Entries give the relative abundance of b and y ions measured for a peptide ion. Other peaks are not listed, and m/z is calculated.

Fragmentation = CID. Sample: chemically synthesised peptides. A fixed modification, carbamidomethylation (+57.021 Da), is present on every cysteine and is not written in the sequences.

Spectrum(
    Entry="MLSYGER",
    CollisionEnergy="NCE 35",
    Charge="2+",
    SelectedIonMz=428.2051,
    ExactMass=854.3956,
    data=[(175.119, 2, "y1"), (245.132, 35, "b2"), (304.162, 1, "y2"), (332.164, 4, "b3"), (361.183, 7, "y3"), (524.246, 8, "y4"), (611.278, 100, "y5"), (724.362, 12, "y6")]
)

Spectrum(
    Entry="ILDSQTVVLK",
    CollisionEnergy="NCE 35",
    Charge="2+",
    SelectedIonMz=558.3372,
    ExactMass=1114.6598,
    data=[(227.175, 21, "b2"), (260.197, 6, "y2"), (342.202, 8, "b3"), (359.265, 9, "y3"), (429.234, 2, "b4"), (445.253, 2, "y8 2+"), (458.334, 4, "y4"), (501.795, 10, "y9 2+"), (658.341, 2, "b6"), (687.440, 4, "y6"), (757.409, 4, "b7"), (774.472, 12, "y7"), (856.477, 4, "b8"), (889.499, 100, "y8"), (969.562, 6, "b9"), (1002.583, 7, "y9")]
)

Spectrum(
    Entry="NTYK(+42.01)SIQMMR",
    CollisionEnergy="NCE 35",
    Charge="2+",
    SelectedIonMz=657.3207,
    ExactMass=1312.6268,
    data=[(216.098, 6, "b2"), (306.159, 16, "y2"), (379.161, 12, "b3"), (437.200, 39, "y3"), (468.244, 3, "y7 2+"), (504.745, 1, "b8 2+"), (549.267, 100, "b4"), (565.258, 49, "y4"), (570.265, 3, "b9 2+"), (600.299, 13, "y9 2+"), (636.299, 7, "b5"), (678.343, 17, "y5"), (749.383, 9, "b6"), (765.375, 84, "y6"), (877.441, 16, "b7"), (935.480, 64, "y7"), (1008.482, 11, "b8"), (1098.543, 33, "y8"), (1139.522, 12, "b9")]
)

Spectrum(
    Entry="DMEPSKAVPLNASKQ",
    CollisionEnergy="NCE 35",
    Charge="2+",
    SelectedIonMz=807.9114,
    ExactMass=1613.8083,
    data=[(247.075, 1, "b2"), (275.171, 2, "y2"), (362.203, 4, "y3"), (376.117, 2, "b3"), (379.214, 2, "y7 2+"), (433.241, 4, "y4"), (528.314, 2, "y10 2+"), (534.773, 1, "b10 2+"), (547.283, 8, "y5"), (571.830, 2, "y11 2+"), (591.795, 2, "b11 2+"), (620.356, 53, "y12 2+"), (627.313, 4, "b12 2+"), (660.367, 4, "y6"), (670.829, 3, "b13 2+"), (684.878, 7, "y13 2+"), (688.297, 4, "b6"), (734.877, 14, "b14 2+"), (750.398, 49, "y14 2+"), (757.420, 100, "y7"), (759.334, 12, "b7"), (856.489, 12, "y8"), (858.403, 66, "b8"), (927.526, 14, "y9"), (955.455, 2, "b9"), (1055.621, 3, "y10"), (1068.539, 5, "b10"), (1142.653, 2, "y11"), (1182.582, 5, "b11"), (1239.706, 11, "y12"), (1253.620, 9, "b12"), (1340.651, 11, "b13"), (1468.746, 8, "b14")]
)

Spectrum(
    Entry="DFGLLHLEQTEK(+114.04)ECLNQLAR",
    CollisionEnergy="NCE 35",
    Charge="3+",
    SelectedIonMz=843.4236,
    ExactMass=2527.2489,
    data=[(246.156, 6, "y2"), (263.103, 8, "b2"), (301.174, 9, "y5 2+"), (320.124, 18, "b3"), (359.240, 17, "y3"), (433.208, 15, "b4"), (437.732, 11, "y7 2+"), (487.299, 26, "y4"), (502.253, 3, "y8 2+"), (527.272, 2, "b9 2+"), (546.292, 8, "b5"), (577.796, 5, "b10 2+"), (601.342, 79, "y5"), (623.322, 59, "y9 2+"), (642.317, 5, "b11 2+"), (683.351, 24, "b6"), (687.843, 8, "y10 2+"), (714.426, 44, "y6"), (738.367, 21, "y11 2+"), (763.386, 26, "b12 2+"), (796.435, 29, "b7"), (802.396, 6, "y12 2+"), (827.907, 15, "b13 2+"), (866.918, 11, "y13 2+"), (874.456, 100, "y7"), (907.923, 11, "b14 2+"), (923.460, 27, "y14 2+"), (925.478, 35, "b8"), (964.465, 17, "b15 2+"), (991.989, 62, "y15 2+"), (1003.499, 89, "y8"), (1021.486, 12, "b16 2+"), (1048.531, 68, "y16 2+"), (1053.536, 48, "b9"), (1085.515, 14, "b17 2+"), (1105.073, 9, "y17 2+"), (1133.584, 53, "y18 2+"), (1142.057, 15, "b18 2+"), (1154.584, 17, "b10"), (1177.576, 29, "b19 2+"), (1245.637, 17, "y9"), (1283.627, 47, "b11"), (1374.679, 5, "y10"), (1475.727, 3, "y11"), (1525.765, 3, "b12"), (1654.807, 2, "b13")]
)

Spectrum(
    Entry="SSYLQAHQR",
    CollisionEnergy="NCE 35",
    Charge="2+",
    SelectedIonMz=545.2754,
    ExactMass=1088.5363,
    data=[(175.071, 19, "b2"), (303.178, 31, "y2"), (320.170, 50, "y5 2+"), (338.135, 39, "b3"), (376.712, 31, "y6 2+"), (394.190, 6, "b7 2+"), (440.236, 72, "y3"), (451.219, 19, "b4"), (458.243, 86, "y7 2+"), (501.759, 22, "y8 2+"), (511.274, 100, "y4"), (579.277, 8, "b5"), (639.332, 92, "y5"), (650.314, 14, "b6"), (752.416, 44, "y6"), (787.373, 28, "b7"), (915.432, 28, "b8")]
)

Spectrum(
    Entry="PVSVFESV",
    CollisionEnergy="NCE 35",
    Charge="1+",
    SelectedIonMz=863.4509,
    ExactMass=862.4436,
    data=[(284.160, 10, "b3"), (334.161, 6, "y3"), (383.229, 21, "b4"), (481.229, 9, "y4"), (530.297, 35, "b5"), (580.298, 8, "y5"), (659.340, 100, "b6"), (667.330, 12, "y6"), (746.372, 61, "b7"), (766.398, 1, "y7")]
)

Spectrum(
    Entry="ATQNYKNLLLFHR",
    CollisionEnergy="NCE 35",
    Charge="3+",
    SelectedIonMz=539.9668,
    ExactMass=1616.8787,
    data=[(173.092, 2, "b2"), (175.119, 5, "y1"), (230.127, 3, "y3 2+"), (286.669, 12, "y4 2+"), (312.178, 10, "y2"), (343.211, 7, "y5 2+"), (399.753, 5, "y6 2+"), (410.701, 2, "b7 2+"), (415.194, 4, "b4"), (456.774, 6, "y7 2+"), (459.246, 69, "y3"), (467.243, 17, "b8 2+"), (523.785, 17, "b9 2+"), (572.330, 100, "y4"), (578.257, 12, "b5"), (580.327, 6, "b10 2+"), (602.353, 8, "y9 2+"), (653.861, 3, "b11 2+"), (659.375, 30, "y10 2+"), (685.414, 26, "y5"), (706.352, 6, "b6"), (722.391, 10, "b12 2+"), (723.404, 41, "y11 2+"), (773.928, 2, "y12 2+"), (798.498, 4, "y6"), (820.395, 7, "b7"), (912.541, 2, "y7"), (933.479, 23, "b8"), (1046.563, 9, "b9"), (1159.647, 2, "b10")]
)

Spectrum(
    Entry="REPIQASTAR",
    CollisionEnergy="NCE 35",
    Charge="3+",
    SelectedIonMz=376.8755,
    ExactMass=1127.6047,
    data=[(217.622, 2, "y4 2+"), (246.156, 5, "y2"), (248.648, 13, "b4 2+"), (253.140, 8, "y5 2+"), (286.151, 3, "b2"), (312.677, 100, "b5 2+"), (317.169, 19, "y6 2+"), (347.204, 11, "y3"), (348.195, 45, "b6 2+"), (383.204, 11, "b3"), (391.711, 11, "b7 2+"), (434.236, 34, "y4"), (442.235, 5, "b8 2+"), (496.288, 55, "b4"), (505.273, 84, "y5"), (624.346, 11, "b5"), (633.331, 8, "y6"), (695.383, 2, "b6")]
)

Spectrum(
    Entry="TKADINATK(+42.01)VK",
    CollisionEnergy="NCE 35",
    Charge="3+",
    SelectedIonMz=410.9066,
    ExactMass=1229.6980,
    data=[(147.113, 15, "y1"), (208.611, 4, "b4 2+"), (230.150, 13, "b2"), (246.181, 24, "y2"), (259.171, 17, "y4 2+"), (265.153, 5, "b5 2+"), (294.689, 46, "y5 2+"), (301.187, 4, "b3"), (322.174, 74, "b6 2+"), (351.711, 41, "y6 2+"), (357.693, 89, "b7 2+"), (416.287, 89, "y3"), (465.766, 3, "y8 2+"), (493.269, 27, "b9 2+"), (501.285, 11, "y9 2+"), (517.334, 100, "y4"), (529.298, 40, "b5"), (542.803, 15, "b10 2+"), (565.332, 6, "y10 2+"), (588.372, 61, "y5"), (643.341, 33, "b6"), (702.414, 9, "y6"), (714.378, 13, "b7")]
)